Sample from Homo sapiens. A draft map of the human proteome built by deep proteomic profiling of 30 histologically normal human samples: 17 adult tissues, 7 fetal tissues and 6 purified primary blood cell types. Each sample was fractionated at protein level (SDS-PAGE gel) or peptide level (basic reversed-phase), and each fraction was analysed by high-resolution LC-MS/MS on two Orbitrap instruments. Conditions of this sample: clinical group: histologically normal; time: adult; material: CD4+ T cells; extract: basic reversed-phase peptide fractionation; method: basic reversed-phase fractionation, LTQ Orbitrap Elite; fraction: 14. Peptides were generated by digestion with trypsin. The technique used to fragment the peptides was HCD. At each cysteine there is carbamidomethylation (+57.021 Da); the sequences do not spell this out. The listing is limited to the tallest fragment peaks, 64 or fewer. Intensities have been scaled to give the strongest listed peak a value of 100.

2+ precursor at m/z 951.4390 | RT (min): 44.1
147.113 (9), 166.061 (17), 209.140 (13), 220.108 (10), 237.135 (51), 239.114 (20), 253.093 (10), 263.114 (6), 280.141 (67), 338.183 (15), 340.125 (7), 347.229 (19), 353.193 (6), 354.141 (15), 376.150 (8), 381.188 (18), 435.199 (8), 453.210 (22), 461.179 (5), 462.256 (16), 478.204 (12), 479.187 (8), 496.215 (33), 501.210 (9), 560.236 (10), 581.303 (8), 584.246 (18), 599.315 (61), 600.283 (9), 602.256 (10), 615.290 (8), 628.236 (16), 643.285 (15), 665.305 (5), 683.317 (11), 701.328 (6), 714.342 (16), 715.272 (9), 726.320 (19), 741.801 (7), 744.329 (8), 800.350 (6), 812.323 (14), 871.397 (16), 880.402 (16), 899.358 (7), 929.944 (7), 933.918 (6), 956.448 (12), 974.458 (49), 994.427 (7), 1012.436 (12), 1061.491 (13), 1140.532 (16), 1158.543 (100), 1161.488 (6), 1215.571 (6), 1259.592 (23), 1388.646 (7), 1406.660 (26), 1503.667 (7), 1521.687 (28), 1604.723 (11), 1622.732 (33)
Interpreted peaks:
m/z 147.113: y1 +K
m/z 347.229: y3 +SL
m/z 462.256: y4 +D
m/z 599.315: y5 +H
m/z 714.342: y6 +D
m/z 974.458: y8 +PY
m/z 1061.491: y9 +S
m/z 1158.543: y10 +P
m/z 1259.592: y11 +T
m/z 1406.660: y12 +F
m/z 1521.687: y13 +D
m/z 1622.732: y14 +T
m/z 880.402: y15^2 +H
m/z 280.141: b2 +(carb)-VH
m/z 381.188: b3 +T
m/z 496.215: b4 +D
m/z 643.285: b5 +F
m/z 744.329: b6 +T
m/z 581.303: y5-H2O
m/z 956.448: y8-H2O
m/z 1140.532: y10-H2O
m/z 1388.646: y12-H2O
m/z 1503.667: y13-H2O
m/z 1604.723: y14-H2O
m/z 871.397: y15-H2O^2
m/z 478.204: b4-H2O
m/z 726.320: b6-H2O
m/z 353.193: a3
m/z 615.290: a5
m/z 239.114: internal HT
m/z 253.093: internal DH
m/z 340.125: internal HDS
m/z 354.141: internal HTD
m/z 376.150: internal PYD
m/z 453.210: internal HDSL
m/z 501.210: internal HTDF
m/z 560.236: internal PSPYD
m/z 628.236: internal PYDHD
m/z 715.272: internal PYDHDS
Putative peptide: (carb)-VHTDFTPSPYDHDSLK
Estimated confidence: 99%
Calculated monoisotopic mass: 1900.8592 Da; Precursor mass error: +2.3 ppm; Bond coverage: 13 of 15; Precursor neutral mass: 1900.863 Da; Residues the ladder does not order: P9-Y10, S14-L15